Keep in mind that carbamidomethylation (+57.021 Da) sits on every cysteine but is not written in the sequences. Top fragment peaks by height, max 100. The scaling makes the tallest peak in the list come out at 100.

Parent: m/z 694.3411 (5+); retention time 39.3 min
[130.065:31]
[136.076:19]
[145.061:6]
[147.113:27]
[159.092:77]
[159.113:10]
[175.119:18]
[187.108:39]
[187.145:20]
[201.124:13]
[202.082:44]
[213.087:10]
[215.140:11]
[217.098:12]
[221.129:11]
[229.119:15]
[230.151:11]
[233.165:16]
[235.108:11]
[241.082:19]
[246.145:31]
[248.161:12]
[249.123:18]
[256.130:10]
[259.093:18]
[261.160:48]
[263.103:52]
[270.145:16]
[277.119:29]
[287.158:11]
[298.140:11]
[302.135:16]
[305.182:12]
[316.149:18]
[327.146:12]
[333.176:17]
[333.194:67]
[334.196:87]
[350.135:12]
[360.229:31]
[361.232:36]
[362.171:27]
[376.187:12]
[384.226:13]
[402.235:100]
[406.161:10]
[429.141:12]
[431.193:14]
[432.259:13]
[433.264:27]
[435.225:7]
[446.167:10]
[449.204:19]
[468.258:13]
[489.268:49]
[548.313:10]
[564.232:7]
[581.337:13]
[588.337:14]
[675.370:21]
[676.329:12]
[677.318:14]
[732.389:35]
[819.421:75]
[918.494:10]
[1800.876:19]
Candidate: VRPDSSGHGNTRPINPDWGTFEEVSGSVSPGTK 90%
PTMs: none; Formula: C148H227N45O52; Calculated monoisotopic mass: 3466.6502 Da; Share of listed intensity explained: 35%; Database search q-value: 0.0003; Measured neutral mass: 3466.669 Da
Explained peaks: y1 (147.113); imm(W) (159.092); y2-H2O (230.151); y2 (248.161); PGT internal (256.130); EVS-H2O internal (298.140); y3 (305.182); EVS internal (316.149); y4-H2O (384.226); y4 (402.235); FEE internal (406.161); b4 (468.258); y5 (489.268); y6 (588.337); y7 (675.370); y8 (732.389); y9 (819.421); y10 (918.494); b17 (1800.876)

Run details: Species of origin: Equus caballus. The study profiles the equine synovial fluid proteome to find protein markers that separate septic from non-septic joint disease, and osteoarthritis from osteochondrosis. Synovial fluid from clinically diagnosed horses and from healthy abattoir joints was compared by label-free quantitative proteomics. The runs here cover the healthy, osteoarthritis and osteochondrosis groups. Conditions of this sample: material: synovial fluid; health: healthy; collection: post mortem, abattoir; extract: ProteoMiner low-abundance protein enrichment, on-bead tryptic digest. The proteins underwent trypsin digestion. Mass spectrometer used: Q Exactive.